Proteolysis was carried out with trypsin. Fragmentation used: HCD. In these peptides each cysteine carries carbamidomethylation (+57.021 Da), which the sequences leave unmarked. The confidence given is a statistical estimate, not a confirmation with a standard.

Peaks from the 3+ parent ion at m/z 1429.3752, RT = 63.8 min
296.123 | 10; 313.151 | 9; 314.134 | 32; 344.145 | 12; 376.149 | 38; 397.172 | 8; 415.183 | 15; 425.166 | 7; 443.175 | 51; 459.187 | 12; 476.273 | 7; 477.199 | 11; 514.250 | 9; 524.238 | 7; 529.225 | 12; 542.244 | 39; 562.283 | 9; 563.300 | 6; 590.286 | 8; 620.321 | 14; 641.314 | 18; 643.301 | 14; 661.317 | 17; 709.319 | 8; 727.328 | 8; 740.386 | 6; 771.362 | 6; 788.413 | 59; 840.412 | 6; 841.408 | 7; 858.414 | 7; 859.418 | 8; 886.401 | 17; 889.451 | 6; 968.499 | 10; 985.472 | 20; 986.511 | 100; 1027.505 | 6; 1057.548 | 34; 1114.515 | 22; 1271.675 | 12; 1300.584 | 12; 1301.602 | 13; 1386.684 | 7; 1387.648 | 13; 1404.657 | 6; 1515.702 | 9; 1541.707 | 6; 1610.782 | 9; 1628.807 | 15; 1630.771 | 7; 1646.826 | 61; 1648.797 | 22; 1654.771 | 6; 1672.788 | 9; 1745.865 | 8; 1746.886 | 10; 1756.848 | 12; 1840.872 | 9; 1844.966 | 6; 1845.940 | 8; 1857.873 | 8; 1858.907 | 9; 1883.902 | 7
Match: no confident match
Neutral mass: 4285.104 Da